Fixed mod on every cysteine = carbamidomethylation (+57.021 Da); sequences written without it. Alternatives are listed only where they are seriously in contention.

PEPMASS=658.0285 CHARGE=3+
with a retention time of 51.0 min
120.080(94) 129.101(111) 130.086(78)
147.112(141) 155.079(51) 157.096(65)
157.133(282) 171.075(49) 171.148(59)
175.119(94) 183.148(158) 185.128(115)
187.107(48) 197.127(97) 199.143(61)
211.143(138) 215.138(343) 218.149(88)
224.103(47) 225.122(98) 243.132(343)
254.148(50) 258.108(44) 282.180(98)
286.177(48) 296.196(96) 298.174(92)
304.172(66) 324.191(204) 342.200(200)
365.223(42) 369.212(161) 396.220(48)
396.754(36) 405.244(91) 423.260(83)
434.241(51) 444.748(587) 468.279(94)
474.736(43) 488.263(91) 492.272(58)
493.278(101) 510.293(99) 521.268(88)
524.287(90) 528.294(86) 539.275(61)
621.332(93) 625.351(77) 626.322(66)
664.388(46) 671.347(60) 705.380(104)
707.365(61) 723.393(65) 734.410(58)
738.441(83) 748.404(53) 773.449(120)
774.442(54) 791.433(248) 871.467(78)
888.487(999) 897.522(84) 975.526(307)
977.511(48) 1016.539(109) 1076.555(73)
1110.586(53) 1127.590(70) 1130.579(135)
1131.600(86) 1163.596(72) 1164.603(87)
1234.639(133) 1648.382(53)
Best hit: ELVVSPIASTSPGLQQFAK
Estimated confidence: 99%
Runners-up: -
PTMs: none | Molecular formula: C89H146N22O28 | Precursor mass error: -2.0 ppm | Explained intensity: 73% | Cleavages seen: 16 of 18 | Protein: Protein ECT2 (ect-2, Q9U364) | Taxon: Caenorhabditis elegans | Residues the ladder does not order: E1-L2, V4-S5
Assignments: [(120.080, "imm F"), (129.101, "y1-H2O"), (130.086, "y1-NH3"), (147.112, "y1"), (155.079, "PG internal"), (157.133, "IA-CO internal"), (171.148, "VV-CO internal"), (183.148, "PI-CO internal"), (185.128, "IA internal"), (187.107, "VS internal"), (199.143, "VV internal"), (211.143, "PI internal"), (215.138, "a2"), (218.149, "y2"), (225.122, "b2-H2O"), (243.132, "b2"), (282.180, "PIA internal"), (286.177, "VVS internal"), (298.174, "SPI internal"), (324.191, "b3-H2O"), (342.200, "b3"), (365.223, "y3"), (369.212, "SPIA internal"), (396.220, "y7^2+"), (423.260, "b4-H2O"), (444.748, "y8^2+"), (488.263, "y9^2+"), (493.278, "y4"), (510.293, "b5-H2O"), (528.294, "b5"), (621.332, "y5"), (625.351, "b6"), (671.347, "PGLQQF internal"), (734.410, "y6"), (738.441, "b7"), (791.433, "y7"), (871.467, "y8-NH3"), (888.487, "y8"), (975.526, "y9"), (1076.555, "y10"), (1163.596, "y11"), (1164.603, "y11 iso1"), (1234.639, "y12")]

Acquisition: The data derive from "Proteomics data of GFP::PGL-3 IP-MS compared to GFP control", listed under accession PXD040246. Sample from Caenorhabditis elegans. Conditions of this sample: material: embryos; treatment: heat stress (26 °C); extract: GFP-Trap immunoprecipitation. The proteins underwent trypsin digestion. The instrument was Orbitrap Exploris 480, and the fragmentation method was HCD.